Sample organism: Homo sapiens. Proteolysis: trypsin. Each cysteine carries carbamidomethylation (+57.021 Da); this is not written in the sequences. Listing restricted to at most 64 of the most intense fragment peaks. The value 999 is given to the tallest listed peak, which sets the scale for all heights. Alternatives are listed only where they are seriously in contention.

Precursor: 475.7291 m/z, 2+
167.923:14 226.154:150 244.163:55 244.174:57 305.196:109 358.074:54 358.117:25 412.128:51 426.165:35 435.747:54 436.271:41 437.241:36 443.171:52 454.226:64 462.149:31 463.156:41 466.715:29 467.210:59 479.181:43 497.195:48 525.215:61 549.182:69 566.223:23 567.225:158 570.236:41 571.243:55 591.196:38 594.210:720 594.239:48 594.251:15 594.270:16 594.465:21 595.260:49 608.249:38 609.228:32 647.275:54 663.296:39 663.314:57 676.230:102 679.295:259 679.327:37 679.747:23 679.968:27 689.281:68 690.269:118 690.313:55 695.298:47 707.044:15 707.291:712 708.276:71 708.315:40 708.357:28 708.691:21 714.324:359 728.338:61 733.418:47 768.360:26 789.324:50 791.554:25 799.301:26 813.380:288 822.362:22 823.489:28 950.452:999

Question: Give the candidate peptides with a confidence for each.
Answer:
1. HVY[+79.9663]NLPK 98%

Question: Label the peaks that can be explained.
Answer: y2-H2O 226.154, y2 244.163, b3-H2O 462.149, p-H2O 2+ 466.715, p-NH3 2+ 467.210, int VY[+79.9663]NL 570.236, b4 594.210, a5 679.295, b5-H2O 689.281, b5-NH3 690.269, b5 707.291, y5 714.324, y6 813.380, p 950.452

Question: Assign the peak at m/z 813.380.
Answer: Ion: y6. m/z: 813.380. Corresponds to the last 6 residues (VYNLPK), charge 1+.

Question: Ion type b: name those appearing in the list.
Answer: b4 and b5.

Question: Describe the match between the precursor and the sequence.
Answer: Calculation gives m/z 475.7284, hence an error of +1.4 ppm.

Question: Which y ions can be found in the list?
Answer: y2, y5 and y6.